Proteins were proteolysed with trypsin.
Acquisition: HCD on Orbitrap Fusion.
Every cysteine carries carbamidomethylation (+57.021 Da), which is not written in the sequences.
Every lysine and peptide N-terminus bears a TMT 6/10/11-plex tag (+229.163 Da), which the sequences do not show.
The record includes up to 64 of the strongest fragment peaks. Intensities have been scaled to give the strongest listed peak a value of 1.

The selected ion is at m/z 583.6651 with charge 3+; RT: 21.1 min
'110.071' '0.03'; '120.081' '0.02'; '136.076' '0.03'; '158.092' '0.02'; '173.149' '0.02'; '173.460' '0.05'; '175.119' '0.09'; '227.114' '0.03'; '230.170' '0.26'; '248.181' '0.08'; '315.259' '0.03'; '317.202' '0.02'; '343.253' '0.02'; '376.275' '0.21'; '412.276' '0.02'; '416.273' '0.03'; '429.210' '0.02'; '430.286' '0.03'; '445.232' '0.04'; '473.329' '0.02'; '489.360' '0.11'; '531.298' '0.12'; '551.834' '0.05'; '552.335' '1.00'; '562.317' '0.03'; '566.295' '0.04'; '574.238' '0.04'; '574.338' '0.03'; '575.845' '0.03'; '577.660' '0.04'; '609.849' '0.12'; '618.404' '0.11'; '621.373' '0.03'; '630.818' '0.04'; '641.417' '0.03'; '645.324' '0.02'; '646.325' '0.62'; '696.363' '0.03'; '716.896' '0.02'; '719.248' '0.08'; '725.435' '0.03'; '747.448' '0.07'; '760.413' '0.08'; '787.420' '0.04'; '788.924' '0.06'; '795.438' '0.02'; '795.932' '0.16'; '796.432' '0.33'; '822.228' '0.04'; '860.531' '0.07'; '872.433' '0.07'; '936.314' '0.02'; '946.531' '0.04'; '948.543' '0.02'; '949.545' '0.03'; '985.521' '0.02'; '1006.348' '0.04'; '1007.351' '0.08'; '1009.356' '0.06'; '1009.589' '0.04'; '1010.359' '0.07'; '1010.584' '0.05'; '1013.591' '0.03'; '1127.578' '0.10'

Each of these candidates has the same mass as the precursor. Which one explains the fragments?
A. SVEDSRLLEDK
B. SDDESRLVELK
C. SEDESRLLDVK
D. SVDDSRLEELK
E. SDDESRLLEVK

Best fit: D

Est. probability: 99%
Ion assignments: 552.335 [y7(2+)], 646.325 [b4], 230.170 [whole tag], 376.275 [y1], 531.298 [b3], 609.849 [y8(2+)], 618.404 [y3], 489.360 [y2], 872.433 [b6-17], 747.448 [y4], 860.531 [y5], 630.818 [b9(2+)], 566.295 [b8(2+)], 577.660 [precursor-18(3+)], 445.232 [b6(2+)], 416.273 [b2], 716.896 [y10(2+)], 985.521 [b7-17], 317.202 [b1]